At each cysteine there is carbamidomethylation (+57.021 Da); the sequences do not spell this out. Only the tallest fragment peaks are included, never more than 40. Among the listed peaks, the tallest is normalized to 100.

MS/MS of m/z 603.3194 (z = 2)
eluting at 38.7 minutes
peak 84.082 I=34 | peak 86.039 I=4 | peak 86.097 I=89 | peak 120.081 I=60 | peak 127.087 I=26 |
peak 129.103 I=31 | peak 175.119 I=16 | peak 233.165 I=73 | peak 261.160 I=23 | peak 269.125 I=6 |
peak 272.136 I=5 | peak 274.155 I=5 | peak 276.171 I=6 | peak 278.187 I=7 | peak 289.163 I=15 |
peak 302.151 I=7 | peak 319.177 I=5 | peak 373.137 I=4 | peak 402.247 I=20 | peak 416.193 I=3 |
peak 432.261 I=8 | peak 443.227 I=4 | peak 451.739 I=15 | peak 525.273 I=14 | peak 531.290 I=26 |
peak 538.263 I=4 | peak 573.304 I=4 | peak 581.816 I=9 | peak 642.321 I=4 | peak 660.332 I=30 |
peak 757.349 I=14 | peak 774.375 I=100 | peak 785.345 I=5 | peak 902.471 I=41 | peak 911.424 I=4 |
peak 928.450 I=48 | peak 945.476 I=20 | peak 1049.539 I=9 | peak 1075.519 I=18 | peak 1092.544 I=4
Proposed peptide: IFK[+43.0058]NEEINR, probability 75%; or [+43.0058]-IFKNEEINR, probability 15%
Observed mass: 1204.624 Da
Interpreted peaks for the leading candidate: 175.119 [y1], 289.163 [y2], 402.247 [y3], 531.290 [y4], 660.332 [y5], 774.375 [y6], 945.476 [y7], 1092.544 [y8], 261.160 [b2], 432.261 [b3], 272.136 [y2-NH3], 642.321 [y5-H2O], 757.349 [y6-NH3], 928.450 [y7-NH3], 1075.519 [y8-NH3], 538.263 [y8-NH3(2+)], 233.165 [a2], 319.177 [int. FK[+43.0058]], 373.137 [int. NEE], 86.097 [immonium L/I], 120.081 [immonium F]

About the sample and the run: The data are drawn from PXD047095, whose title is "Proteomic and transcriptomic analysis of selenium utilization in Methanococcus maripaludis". The sample comes from Methanococcus maripaludis. Sample details: strain: JJ (DSM 2067); genome: CP026606; material: cells; medium: McSe medium. Protease for the digest: trypsin. Note that the data were acquired on Q Exactive with HCD fragmentation.